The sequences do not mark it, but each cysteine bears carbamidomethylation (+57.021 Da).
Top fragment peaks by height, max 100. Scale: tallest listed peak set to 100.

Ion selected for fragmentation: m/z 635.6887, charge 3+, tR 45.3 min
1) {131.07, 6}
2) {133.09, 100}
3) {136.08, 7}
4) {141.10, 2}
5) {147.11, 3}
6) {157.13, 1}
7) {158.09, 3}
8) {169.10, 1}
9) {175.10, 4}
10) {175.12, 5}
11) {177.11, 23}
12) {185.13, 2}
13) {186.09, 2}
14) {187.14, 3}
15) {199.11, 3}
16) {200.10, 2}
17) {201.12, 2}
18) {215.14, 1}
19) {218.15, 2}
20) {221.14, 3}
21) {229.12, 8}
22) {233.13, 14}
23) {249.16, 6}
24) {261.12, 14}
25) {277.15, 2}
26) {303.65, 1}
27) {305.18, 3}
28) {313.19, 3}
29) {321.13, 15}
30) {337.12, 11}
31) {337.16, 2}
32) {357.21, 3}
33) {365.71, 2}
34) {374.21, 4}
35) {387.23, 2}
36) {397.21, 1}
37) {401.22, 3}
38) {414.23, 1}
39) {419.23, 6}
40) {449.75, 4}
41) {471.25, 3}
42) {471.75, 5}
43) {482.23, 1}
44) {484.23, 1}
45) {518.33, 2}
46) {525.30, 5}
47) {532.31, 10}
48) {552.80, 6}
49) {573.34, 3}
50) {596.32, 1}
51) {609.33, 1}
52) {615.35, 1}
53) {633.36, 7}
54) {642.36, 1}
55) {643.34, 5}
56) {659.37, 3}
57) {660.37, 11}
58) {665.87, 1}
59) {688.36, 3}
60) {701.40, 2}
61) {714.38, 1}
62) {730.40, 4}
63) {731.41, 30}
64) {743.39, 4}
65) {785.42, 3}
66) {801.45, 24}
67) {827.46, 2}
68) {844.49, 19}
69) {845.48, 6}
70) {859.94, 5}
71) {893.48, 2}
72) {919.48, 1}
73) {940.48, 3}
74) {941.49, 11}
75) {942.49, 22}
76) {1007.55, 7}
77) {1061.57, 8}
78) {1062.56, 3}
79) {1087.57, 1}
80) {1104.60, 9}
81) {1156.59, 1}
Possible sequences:
  LYKIDPAPYIAQLNSAK | tentative
  LYKIDPAPYLAQLNSAK | tentative
Leucine and isoleucine cannot be told apart here.
Matched peaks (top candidate):
  731.41 y7
  801.45 b7
  844.49 y8
  660.37 y6
  532.31 y5
  1104.60 y10
  1061.57 b9
  136.08 imm. Y
  1007.55 y9
  633.36 b5
  552.80 y10²⁺
  419.23 y4
  249.16 a2
  643.34 y6-NH3
  449.75 b8²⁺
  374.21 internal-PYI
  313.19 internal-IAQ
  305.18 y3
  401.22 b7²⁺
  147.11 y1
  357.21 internal-KID
  277.15 b2
  827.46 y8-NH3
  201.12 y2-NH3
  218.15 y2
  518.33 b4
  365.71 b6²⁺
  615.35 b5-H2O
  642.36 y6-H2O
  714.38 y7-NH3
  397.21 internal-IDPA
  414.23 y8-NH3²⁺
  1087.57 y10-NH3

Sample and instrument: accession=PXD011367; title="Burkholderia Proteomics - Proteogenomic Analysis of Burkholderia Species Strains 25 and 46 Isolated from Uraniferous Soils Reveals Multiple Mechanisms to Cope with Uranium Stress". The sample comes from Burkholderia sp. H5.7(2011). For digestion, trypsin was used. Instrument | Q Exactive.